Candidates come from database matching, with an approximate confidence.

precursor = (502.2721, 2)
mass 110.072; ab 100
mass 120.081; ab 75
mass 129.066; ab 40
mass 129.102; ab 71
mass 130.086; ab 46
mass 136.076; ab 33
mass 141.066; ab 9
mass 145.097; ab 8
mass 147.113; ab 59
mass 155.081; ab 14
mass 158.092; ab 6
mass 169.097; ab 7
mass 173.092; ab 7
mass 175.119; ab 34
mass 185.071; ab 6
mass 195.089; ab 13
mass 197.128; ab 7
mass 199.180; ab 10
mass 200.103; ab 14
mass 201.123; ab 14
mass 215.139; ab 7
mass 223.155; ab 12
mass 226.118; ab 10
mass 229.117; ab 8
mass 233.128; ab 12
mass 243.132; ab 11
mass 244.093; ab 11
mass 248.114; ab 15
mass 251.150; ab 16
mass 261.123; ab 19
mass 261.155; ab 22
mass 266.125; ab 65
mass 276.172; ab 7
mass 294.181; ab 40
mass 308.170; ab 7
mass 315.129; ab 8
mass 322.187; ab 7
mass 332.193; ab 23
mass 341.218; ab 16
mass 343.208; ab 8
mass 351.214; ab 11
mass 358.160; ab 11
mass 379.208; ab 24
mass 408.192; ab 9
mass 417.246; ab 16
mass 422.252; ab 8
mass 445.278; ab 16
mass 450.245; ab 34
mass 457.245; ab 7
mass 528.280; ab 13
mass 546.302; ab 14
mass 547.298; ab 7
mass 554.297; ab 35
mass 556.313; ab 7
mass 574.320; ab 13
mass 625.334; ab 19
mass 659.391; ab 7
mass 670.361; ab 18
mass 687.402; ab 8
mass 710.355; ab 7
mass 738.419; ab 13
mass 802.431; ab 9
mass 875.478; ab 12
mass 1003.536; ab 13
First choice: AGHLAPYFK [near certain]
PTMs: none | Molecular formula: C49H70N12O11 | Calculated mass: 1002.5287 Da | Error: +0.9 ppm | Intensity explained: 69% | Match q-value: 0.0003 | Precursor neutral mass: 1002.530 Da | Order not fixed by the main ion series: A1-G2
Matched peaks: 147.113 y_1 | 294.181 y_2 | 457.245 y_3 | 554.297 y_4 | 625.334 y_5 | 738.419 y_6 | 875.478 y_7 | 129.066 b_2 | 266.125 b_3 | 379.208 b_4 | 450.245 b_5 | 547.298 b_6 | 710.355 b_7 | 129.102 y_1-H2O | 130.086 y_1-NH3 | 276.172 y_2-H2O | 248.114 b_3-H2O | 351.214 a_4 | 422.252 a_5 | 1003.536 precursor | 169.097 int AP | 195.089 int GH | 223.155 int HL-CO | 233.128 int PY-CO | 251.150 int HL | 261.123 int PY | 308.170 int GHL | 322.187 int HLA | 408.192 int PYF | 110.072 imm H | 120.081 imm F | 136.076 imm Y

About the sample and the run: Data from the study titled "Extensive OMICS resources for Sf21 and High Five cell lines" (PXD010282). The study's record names Spodoptera frugiperda and Trichoplusia ni. The sample: strain: Sf21; material: cells; extract: tryptic peptides, high pH reversed-phase prefractionated; method: MaxQuant Andromeda peak list, HCD FTMS. The peptides come from proteins digested with trypsin. These are deconvoluted peaks, so an ion of higher charge, the precursor included, can appear at its 1+ m/z.